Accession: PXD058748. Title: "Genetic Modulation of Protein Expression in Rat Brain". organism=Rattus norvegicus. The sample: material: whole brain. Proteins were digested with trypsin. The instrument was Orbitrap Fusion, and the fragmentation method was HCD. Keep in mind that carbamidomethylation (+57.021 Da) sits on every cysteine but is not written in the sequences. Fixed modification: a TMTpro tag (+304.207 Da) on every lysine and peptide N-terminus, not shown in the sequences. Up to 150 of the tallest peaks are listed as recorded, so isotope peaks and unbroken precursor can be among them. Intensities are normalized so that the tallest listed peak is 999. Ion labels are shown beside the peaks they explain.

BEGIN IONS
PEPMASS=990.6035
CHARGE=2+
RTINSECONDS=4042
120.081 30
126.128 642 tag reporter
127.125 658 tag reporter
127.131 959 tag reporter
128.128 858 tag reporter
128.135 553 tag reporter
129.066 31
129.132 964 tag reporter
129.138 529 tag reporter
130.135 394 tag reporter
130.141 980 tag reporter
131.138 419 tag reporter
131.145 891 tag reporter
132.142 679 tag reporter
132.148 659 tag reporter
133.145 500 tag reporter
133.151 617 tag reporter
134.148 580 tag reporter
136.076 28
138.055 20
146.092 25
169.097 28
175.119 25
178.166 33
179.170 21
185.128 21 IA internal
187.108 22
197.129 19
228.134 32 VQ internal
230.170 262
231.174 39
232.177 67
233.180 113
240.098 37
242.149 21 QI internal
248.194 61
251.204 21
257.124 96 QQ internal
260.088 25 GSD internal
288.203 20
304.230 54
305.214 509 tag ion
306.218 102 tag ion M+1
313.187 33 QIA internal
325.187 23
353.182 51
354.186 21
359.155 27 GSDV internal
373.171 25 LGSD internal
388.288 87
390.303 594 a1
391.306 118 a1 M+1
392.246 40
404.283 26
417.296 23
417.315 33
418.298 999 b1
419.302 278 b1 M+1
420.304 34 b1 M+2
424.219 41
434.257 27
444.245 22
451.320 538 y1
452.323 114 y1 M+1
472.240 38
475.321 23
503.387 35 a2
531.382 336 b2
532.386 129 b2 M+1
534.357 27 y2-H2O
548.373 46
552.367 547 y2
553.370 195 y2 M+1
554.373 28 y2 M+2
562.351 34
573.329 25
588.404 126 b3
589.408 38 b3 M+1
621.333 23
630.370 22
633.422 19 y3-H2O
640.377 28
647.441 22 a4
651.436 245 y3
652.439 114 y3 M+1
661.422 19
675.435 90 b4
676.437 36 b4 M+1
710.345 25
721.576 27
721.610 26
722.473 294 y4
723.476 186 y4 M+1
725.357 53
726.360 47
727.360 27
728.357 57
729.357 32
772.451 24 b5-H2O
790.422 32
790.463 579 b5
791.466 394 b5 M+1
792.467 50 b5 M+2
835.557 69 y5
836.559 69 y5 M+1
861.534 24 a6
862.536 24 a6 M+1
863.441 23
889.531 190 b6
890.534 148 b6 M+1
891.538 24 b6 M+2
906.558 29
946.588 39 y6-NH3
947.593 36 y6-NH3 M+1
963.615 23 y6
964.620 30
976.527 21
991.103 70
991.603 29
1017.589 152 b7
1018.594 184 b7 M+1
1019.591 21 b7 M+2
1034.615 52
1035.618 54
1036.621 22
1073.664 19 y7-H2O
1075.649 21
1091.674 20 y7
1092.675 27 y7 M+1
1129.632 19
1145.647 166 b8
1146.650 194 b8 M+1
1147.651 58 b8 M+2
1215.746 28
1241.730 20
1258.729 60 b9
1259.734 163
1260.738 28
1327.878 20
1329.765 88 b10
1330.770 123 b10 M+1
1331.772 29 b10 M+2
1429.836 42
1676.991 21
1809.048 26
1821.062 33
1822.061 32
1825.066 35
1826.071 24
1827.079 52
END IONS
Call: ILGSDVQQIAVTK (near certain)
Modifications: only the fixed ones
Matched intensity: 87%
Bond coverage: 12 of 12
Source protein: Plasminogen (Plg, Q01177)
Precursor neutral mass: 1979.192 Da